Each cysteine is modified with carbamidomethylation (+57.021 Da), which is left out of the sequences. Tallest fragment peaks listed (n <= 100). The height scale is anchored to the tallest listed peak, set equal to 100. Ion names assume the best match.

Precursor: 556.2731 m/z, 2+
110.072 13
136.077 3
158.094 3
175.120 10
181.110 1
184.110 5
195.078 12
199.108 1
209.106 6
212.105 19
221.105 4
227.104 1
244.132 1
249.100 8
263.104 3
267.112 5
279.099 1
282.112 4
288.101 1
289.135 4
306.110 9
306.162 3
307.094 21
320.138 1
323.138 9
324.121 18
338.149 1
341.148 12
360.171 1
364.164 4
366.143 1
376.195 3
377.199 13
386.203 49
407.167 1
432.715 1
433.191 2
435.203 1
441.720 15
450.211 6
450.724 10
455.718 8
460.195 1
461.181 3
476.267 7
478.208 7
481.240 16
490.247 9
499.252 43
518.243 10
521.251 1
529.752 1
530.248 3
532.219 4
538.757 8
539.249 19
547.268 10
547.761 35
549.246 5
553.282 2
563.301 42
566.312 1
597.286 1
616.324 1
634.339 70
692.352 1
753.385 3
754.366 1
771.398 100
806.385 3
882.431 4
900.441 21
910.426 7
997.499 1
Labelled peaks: 175.120 is y1, 306.162 is y2, 377.199 is y3, 476.267 is y4, 563.301 is y5, 634.339 is y6, 771.398 is y7, 386.203 is y7^2+, 900.441 is y8, 450.724 is y8^2+, 997.499 is y9, 499.252 is y9^2+, 212.105 is b2, 341.148 is b3, 478.208 is b4, 549.246 is b5, 806.385 is b8, 158.094 is y1-17, 289.135 is y2-17, 360.171 is y3-17, 616.324 is y6-18, 753.385 is y7-18, 754.366 is y7-17, 882.431 is y8-18, 441.720 is y8-18^2+, 490.247 is y9-18^2+, 195.078 is b2-17, 323.138 is b3-18, 324.121 is b3-17, 460.195 is b4-18, 461.181 is b4-17, 532.219 is b5-17, 184.110 is a2, 450.211 is a4, 521.251 is a5, 547.268 is precursor-18^2+, 547.761 is precursor-17^2+, 181.110 is internal HA-28, 199.108 is internal PE-28, 209.106 is internal HA, 227.104 is internal PE, 249.100 is internal EH-18, 267.112 is internal EH, 320.138 is internal EHA-18, 338.149 is internal EHA, 364.164 is internal PEH, 435.203 is internal PEHA, 110.072 is imm. H
Potential peptides:
1) NPEHASVAMR: 0.99
Formula: C45H74N16O15S; Explained intensity: 82%; Cleavages seen: 9 of 9; Precursor neutral mass: 1110.532 Da; Stretches of unproven order: none

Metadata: The specimen is from Homo sapiens. Tandem mass spectra were obtained by HCD.